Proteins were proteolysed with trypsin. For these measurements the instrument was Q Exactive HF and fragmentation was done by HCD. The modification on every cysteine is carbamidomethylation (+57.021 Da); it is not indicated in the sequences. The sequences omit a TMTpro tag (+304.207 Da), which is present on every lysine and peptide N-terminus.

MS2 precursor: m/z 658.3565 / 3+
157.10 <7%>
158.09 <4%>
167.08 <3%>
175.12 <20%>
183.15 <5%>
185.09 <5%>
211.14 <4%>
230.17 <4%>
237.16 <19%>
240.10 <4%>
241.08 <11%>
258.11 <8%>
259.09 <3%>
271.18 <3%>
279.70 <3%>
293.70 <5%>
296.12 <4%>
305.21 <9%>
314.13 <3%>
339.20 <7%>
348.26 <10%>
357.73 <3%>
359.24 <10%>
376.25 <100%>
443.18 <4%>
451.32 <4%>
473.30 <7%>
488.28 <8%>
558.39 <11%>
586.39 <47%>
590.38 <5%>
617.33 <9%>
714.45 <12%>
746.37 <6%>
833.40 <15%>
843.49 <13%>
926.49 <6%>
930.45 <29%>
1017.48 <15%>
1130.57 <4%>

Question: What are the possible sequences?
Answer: APLQELSPSEEEALR
Certainty: 99%

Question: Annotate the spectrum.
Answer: 157.10 is int(SP-CO), 158.09 is y1-NH3, 167.08 is int(SP-H2O), 175.12 is y1, 183.15 is int(PL-CO), 185.09 is int(SP), 211.14 is int(PL), 240.10 is int(QE-H2O), 241.08 is int(EE-H2O), 258.11 is int(QE), 259.09 is int(EE), 271.18 is y2-NH3, 296.12 is int(PSE-H2O), 305.21 is cleaved tag, 314.13 is int(PSE), 339.20 is int(PLQ), 348.26 is a1, 359.24 is y3, 376.25 is b1, 443.18 is int(PSEE), 473.30 is b2, 488.28 is y4, 558.39 is a3, 586.39 is b3, 617.33 is y5, 714.45 is b4, 746.37 is y6, 833.40 is y7, 843.49 is b5, 930.45 is y8, 1017.48 is y9, 1130.57 is y10